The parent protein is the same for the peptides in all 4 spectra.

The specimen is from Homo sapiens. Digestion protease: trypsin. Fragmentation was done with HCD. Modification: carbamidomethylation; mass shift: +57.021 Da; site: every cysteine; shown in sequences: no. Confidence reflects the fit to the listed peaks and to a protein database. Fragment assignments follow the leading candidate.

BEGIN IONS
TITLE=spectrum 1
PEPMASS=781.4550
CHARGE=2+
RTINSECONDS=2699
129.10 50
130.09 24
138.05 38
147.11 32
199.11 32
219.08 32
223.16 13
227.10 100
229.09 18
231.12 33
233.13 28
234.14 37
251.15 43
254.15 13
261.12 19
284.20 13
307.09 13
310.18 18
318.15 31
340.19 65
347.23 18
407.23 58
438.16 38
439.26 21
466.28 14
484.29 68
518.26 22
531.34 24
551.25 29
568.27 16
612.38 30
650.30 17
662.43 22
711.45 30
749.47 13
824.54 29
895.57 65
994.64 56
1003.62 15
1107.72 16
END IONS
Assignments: 129.10 y1-H2O, 130.09 y1-NH3, 147.11 y1, 199.11 internal PE-CO, 223.16 internal HL-CO, 227.10 internal PE, 229.09 b3, 234.14 y2, 251.15 internal HL, 284.20 internal LVA, 340.19 internal PEL, 347.23 y3, 438.16 b5-NH3, 439.26 internal PELV, 466.28 y4-H2O, 484.29 y4, 551.25 b6-NH3, 568.27 b6, 612.38 y5, 711.45 y6, 824.54 y7, 895.57 y8, 994.64 y9, 1107.72 y10
Peptide call: GGNPELVALVKHLSK, almost certain

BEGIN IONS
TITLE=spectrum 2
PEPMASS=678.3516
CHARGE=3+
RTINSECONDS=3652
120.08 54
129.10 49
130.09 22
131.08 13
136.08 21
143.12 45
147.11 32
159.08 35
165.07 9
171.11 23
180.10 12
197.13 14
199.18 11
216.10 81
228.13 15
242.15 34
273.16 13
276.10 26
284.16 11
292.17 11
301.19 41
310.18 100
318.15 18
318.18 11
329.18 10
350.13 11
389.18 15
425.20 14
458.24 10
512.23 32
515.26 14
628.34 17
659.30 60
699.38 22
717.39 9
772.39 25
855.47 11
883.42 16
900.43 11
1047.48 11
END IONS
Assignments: 120.08 immonium F, 129.10 y1-H2O, 130.09 y1-NH3, 131.08 a2, 136.08 immonium Y, 143.12 internal GL-CO, 147.11 y1, 159.08 b2, 171.11 internal GL, 216.10 b3, 228.13 internal GGL, 242.15 internal QL, 276.10 internal M(+15.99)Q, 292.17 y2-H2O, 301.19 a4, 310.18 y2, 318.15 internal GLM(+15.99), 318.18 internal GLF, 329.18 b4, 350.13 internal FSD, 425.20 y3, 458.24 b5-H2O, 512.23 y4, 515.26 b6-H2O, 628.34 b7-H2O, 659.30 y5, 699.38 b8-H2O, 717.39 b8, 772.39 y6, 855.47 b10-H2O, 883.42 y7-NH3, 1047.48 y8
Peptide call: TGGLFGLAVGLM(+15.99)QLFSDYK, almost certain

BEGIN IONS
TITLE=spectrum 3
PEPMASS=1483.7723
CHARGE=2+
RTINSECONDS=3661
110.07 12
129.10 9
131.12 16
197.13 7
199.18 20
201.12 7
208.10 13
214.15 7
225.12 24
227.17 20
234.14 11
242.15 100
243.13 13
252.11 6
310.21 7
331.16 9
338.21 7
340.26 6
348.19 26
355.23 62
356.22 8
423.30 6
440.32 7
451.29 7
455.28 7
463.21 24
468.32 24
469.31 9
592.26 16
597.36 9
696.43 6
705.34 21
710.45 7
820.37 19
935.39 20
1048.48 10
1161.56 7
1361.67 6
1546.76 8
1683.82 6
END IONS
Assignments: 110.07 immonium H, 129.10 y1-H2O, 199.18 internal II-CO, 201.12 internal VT, 214.15 a2, 225.12 b2-NH3, 227.17 internal II, 234.14 y2, 242.15 b2, 243.13 internal IE, 252.11 internal HN, 331.16 y3-NH3, 338.21 b3-NH3, 340.26 internal III, 348.19 y3, 355.23 b3, 440.32 a4, 451.29 b4-NH3, 455.28 internal IIEV, 463.21 y4, 468.32 b4, 592.26 y5, 705.34 y6, 710.45 b6, 820.37 y7, 935.39 y8, 1048.48 y9, 1161.56 y10, 1361.67 y12, 1546.76 y14, 1683.82 y15
Peptide call: LQIIIEVTEMLHNASLLIDDIEDNSK, almost certain

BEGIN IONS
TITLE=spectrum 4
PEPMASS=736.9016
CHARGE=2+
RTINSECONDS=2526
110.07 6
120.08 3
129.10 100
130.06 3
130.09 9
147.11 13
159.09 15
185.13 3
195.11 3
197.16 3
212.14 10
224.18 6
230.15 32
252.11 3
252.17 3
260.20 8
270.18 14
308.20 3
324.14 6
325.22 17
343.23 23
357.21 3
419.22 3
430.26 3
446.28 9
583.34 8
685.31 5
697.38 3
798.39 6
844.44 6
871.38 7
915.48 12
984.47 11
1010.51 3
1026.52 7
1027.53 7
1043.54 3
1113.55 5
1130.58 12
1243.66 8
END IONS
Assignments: 110.07 immonium H, 120.08 immonium F, 129.10 y1-H2O, 130.09 y1-NH3, 147.11 y1, 159.09 immonium W, 212.14 b2-H2O, 230.15 b2, 252.11 internal NH, 260.20 y2, 324.14 internal HW, 325.22 b3-H2O, 343.23 b3, 430.26 b4, 446.28 y3, 583.34 y4, 697.38 y5, 844.44 y6, 915.48 y7, 1010.51 b9-NH3, 1026.52 y8-NH3, 1027.53 b9, 1043.54 y8, 1113.55 y9-NH3, 1130.58 y9, 1243.66 y10
Peptide call: TKLSQAFNHWLK, almost certain

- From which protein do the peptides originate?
  Geranylgeranyl pyrophosphate synthase (GGPS1, O95749).

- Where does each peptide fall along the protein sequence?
  TKLSQAFNHWLK (29-40), LQIIIEVTEMLHNASLLIDDIEDNSK (46-71), TGGLFGLAVGLMQLFSDYK (152-170), GGNPELVALVKHLSK (279-293).

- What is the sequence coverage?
  Covered residues: 72/300 (24%).